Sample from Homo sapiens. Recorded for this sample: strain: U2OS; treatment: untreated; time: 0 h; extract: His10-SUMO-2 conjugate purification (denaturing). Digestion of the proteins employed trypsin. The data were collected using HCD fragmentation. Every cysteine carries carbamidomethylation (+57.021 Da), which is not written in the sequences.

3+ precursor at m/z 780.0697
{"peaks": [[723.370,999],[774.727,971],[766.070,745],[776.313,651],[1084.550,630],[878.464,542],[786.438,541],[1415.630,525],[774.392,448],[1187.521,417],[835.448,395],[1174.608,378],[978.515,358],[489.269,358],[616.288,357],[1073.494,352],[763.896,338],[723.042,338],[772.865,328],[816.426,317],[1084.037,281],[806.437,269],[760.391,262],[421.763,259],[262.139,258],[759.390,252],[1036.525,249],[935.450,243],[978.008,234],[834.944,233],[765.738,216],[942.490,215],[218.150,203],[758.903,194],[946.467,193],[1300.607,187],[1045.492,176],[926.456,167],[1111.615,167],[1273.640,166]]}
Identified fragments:
- y2 +AK, 218.150
- y7 2+, 421.763
- y10 +CGD, 1174.608
- y15 2+, 806.437
- y16 2+ +G, 834.944
- y17 2+ +S, 878.464
- y18 2+ +Q, 942.490
- y19 2+ +A, 978.008
- prec-NH3 3+, 774.392
- prec-NH3 3+ isotope, 774.727
- y16 2+ isotope, 835.448
- y19 2+ isotope, 978.515
Proposed peptide: [+43.0058]-KPDAQSGPAGLVCGDQRIQVAK (probable)
Chemical formula: C97H164N32O33S; Error: +0.6 ppm; Source protein: DNA-directed RNA polymerase III subunit RPC5 (POLR3E, Q9NVU0); Position in protein: 444-465; Order taken from the database: K1-D3, P8-V12, C13-D15, Q16-V20, A21-K22